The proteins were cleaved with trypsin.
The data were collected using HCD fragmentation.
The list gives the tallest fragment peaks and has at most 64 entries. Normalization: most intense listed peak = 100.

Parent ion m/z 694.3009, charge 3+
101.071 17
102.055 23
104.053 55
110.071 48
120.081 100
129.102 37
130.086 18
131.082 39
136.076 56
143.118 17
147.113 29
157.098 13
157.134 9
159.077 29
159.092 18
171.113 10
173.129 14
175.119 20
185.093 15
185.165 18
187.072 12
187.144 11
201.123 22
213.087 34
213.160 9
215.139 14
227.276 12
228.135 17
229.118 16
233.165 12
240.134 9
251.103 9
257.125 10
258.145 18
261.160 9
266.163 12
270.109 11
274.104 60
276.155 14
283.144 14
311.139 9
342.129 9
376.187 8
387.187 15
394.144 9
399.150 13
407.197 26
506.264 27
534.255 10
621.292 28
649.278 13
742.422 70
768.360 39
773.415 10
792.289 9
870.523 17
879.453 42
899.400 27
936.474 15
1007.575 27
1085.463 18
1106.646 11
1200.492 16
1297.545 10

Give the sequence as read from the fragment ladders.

Precursor: m/z 694.3009; charge: 3+; neutral mass: 2079.881 Da.

With water plus a proton (19.018) as the starting point, the y ladder from the C-terminus reads:
y1 147.113: +128.095 = K
y2 276.155: +129.042 = E
y3 407.197: +131.042 = M
y4 506.264: +99.067 = V
y5 621.292: +115.028 = D
y6 768.360: +147.068 = F
y7 899.400: +131.040 = M
y? 1085.463: +186.063 = a mass that would fit W, or A + D, or E + G
y? 1200.492: +115.029 = D
y? 1297.545: +97.053 = P
The last y ion falls 783.34 short of MH+, which corresponds to unidentified residues

Series: b; read from: N-terminus; start: a proton (1.007):
b2 159.077: +158.070 = a mass that would fit A + S, or G + T
b3 274.104: +115.027 = D
b4 387.187: +113.083 = L/I
b5 534.255: +147.068 = F

b 534.255 plus y 1297.545 differs from the neutral mass plus two protons by 250.10 = a mass that would fit C + F, or S + Y

Together the steps give [158.070]DLF[250.10]PD[186.063]MFDVMEK, with each open stretch written as its mass. Each L may be isoleucine.

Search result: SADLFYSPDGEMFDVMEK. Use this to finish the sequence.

158.070 = SA (calculated 158.069)
250.10 = YS (calculated 250.095)
186.063 = GE (calculated 186.064)
Peptide mass: 2079.881 Da (calculated).

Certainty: 99%
Annotation:
m/z 120.081: immonium F
m/z 274.104: b3
m/z 136.076: immonium Y
m/z 104.053: immonium M
m/z 768.360: y6
m/z 131.082: a2
m/z 129.102: y1-H2O
m/z 213.087: PD internal
m/z 147.113: y1
m/z 159.077: b2
m/z 621.292: y5
m/z 899.400: y7
m/z 506.264: y4
m/z 407.197: y3
m/z 102.055: immonium E
m/z 201.123: DL-CO internal
m/z 130.086: y1-NH3
m/z 1085.463: y9
m/z 258.145: y2-H2O
m/z 1200.492: y10
m/z 229.118: DL internal
m/z 185.093: SP internal
m/z 387.187: b4
m/z 276.155: y2
m/z 283.144: FY-CO internal
m/z 649.278: y11++
m/z 399.150: PDGE internal
m/z 157.098: SP-CO internal
m/z 233.165: LF-CO internal
m/z 187.072: AD internal
m/z 270.109: PDG internal
m/z 1297.545: y11
m/z 534.255: b5
m/z 251.103: YS internal
m/z 261.160: LF internal
m/z 394.144: MFD internal
m/z 311.139: FY internal
m/z 376.187: DLF internal